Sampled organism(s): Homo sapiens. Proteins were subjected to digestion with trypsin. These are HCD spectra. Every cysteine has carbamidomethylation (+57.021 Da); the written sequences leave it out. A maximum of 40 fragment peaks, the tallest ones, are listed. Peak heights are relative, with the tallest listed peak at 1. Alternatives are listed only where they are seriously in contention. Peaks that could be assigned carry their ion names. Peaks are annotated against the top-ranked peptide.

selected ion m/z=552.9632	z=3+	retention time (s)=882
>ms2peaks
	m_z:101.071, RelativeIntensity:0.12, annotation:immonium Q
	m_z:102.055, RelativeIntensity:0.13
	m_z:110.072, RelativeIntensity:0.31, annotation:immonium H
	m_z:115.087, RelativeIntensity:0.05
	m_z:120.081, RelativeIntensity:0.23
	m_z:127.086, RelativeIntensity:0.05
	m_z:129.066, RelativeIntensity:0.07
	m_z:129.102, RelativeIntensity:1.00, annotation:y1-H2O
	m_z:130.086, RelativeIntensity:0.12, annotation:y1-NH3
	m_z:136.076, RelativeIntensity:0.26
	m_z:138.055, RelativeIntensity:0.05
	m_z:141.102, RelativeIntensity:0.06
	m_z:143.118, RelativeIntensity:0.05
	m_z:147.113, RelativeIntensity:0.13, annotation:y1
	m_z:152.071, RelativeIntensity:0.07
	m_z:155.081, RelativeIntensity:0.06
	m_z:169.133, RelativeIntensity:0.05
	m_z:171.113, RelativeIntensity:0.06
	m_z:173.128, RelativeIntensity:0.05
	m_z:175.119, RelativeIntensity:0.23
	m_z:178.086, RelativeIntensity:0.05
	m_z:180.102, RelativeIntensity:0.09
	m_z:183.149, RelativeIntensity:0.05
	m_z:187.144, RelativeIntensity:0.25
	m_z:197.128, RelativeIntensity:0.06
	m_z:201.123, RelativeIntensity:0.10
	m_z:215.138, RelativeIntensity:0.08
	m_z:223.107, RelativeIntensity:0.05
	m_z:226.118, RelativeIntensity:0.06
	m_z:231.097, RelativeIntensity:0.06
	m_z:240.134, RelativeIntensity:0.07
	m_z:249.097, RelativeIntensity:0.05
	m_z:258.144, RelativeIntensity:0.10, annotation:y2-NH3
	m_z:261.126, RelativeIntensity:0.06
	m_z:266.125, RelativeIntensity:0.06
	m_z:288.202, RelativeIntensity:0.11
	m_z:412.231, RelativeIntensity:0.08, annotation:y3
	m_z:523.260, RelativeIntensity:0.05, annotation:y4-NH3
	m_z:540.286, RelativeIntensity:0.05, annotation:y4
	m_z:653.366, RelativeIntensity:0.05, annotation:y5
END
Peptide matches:
1. VKIM(+15.99)LDSSNLQHQK, 0.90
Mods: oxidation on M4
Chemical formula: C70H121N21O23S
Theoretical neutral mass: 1655.8665 Da
Mass error: +0.8 ppm
Backbone bonds with an ion: 4 of 13
Protein: Exosome complex exonuclease RRP44 (DIS3, Q9Y2L1)
Protein positions: 909-922